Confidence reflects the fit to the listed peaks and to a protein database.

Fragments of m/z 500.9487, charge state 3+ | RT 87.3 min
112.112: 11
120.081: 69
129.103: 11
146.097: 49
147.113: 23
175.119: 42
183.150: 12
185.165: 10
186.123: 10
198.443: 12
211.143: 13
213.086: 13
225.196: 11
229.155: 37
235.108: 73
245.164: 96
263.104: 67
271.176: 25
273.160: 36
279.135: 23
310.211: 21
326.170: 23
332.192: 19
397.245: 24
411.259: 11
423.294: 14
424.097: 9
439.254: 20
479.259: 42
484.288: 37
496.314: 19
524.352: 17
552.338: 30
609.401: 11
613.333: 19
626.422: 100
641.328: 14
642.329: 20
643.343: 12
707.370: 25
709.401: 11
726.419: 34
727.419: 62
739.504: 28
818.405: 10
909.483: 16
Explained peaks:
- 147.113: y1
- 332.192: y3
- 479.259: y4
- 707.370: y6
- 211.143: b2
- 326.170: b3
- 439.254: b4
- 552.338: b5
- 909.483: b8
- 129.103: y1-H2O
- 818.405: y7-H2O
- 183.150: a2
- 411.259: a4
- 120.081: F immonium
Interpretation: LPDLLLEDLFGQK
P(correct): 0.99
PTMs: none
Matched intensity: 25%
Bonds covered: 9 of 12
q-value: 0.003
Protein: Lysosomal acid lipase/cholesteryl ester hydrolase (Lipa, Q64194)
Residues: 217-229
Taxon: Rattus norvegicus

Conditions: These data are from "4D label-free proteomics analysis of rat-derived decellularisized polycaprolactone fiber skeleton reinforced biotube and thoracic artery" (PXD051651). Organism(s): Rattus norvegicus. Conditions of this sample: material: decellularized polycaprolactone fiber reinforced biotube. Proteins were subjected to digestion with trypsin. Fragment spectra were generated by HCD and measured on Orbitrap Fusion.